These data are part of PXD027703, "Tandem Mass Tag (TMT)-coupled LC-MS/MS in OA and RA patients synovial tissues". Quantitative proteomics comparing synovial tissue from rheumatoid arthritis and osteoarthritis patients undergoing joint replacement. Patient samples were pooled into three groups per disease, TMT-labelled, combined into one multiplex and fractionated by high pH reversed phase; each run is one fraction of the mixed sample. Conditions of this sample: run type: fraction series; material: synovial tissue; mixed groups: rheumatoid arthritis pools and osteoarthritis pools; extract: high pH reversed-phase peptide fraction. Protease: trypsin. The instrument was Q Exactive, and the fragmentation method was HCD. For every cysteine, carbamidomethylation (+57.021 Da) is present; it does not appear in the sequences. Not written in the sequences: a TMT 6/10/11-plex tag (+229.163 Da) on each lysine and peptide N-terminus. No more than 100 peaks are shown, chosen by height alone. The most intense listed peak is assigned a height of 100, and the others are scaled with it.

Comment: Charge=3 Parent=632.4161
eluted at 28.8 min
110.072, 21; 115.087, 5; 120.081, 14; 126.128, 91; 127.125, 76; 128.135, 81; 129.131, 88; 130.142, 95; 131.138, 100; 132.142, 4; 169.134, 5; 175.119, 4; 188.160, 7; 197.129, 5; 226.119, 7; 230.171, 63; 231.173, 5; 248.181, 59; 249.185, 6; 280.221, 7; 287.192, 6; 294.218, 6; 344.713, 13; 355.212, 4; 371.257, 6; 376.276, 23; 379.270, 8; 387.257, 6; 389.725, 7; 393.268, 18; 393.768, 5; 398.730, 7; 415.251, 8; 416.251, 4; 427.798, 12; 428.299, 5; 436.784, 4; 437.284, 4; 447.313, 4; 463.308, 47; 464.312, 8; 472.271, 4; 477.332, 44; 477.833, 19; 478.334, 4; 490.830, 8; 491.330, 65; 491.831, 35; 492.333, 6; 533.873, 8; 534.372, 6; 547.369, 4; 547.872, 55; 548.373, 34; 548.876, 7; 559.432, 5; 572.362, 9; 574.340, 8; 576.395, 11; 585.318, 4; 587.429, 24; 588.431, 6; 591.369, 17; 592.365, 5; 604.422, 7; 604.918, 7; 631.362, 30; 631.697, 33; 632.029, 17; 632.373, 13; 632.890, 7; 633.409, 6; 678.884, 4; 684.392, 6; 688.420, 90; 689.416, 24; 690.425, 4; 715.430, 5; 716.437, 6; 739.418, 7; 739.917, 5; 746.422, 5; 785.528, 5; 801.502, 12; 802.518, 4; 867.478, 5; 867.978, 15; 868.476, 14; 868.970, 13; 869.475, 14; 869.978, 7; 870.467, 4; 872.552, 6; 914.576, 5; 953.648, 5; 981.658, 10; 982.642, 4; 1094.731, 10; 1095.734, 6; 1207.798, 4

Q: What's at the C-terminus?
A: That is lysine (K).

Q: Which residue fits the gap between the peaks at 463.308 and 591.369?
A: A gap of 128.061 fits glutamine (Q), residue mass 128.059.

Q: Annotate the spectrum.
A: 376.276 y1 +K | 463.308 y2 +S | 591.369 y3 +Q | 688.420 y4 +P | 344.713 y4++ | 801.502 y5 +L | 587.429 b1 +K | 294.218 b1++ | 785.528 b3 +PT | 393.268 b3++ | 981.658 b5 +PV | 491.330 b5++ | 1094.731 b6 +L | 547.872 b6++ | 574.340 y3-NH3 | 559.432 a1 | 169.134 internal PV-CO | 197.129 internal PV | 226.119 internal PQ | 230.171 whole tag | 126.128 reporter | 127.125 reporter | 128.135 reporter | 129.131 reporter | 130.142 reporter | 131.138 reporter | 132.142 reporter isotope | 231.173 whole tag isotope | 393.768 b3++ isotope | 464.312 y2 isotope | 491.831 b5++ isotope | 492.333 b5++ 2nd isotope | 548.373 b6++ isotope | 548.876 b6++ 2nd isotope | 588.431 b1 isotope | 1095.734 b6 isotope

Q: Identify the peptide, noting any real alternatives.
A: KPTPVLLPQSK
Est. probability: 99%

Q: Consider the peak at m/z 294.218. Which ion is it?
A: At m/z 294.218: b1++, corresponding to the first residue (K), charge 2+.

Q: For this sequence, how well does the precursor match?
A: The error is +2.1 ppm, given a calculated m/z of 632.4147.

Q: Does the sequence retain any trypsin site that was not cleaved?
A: No site was missed.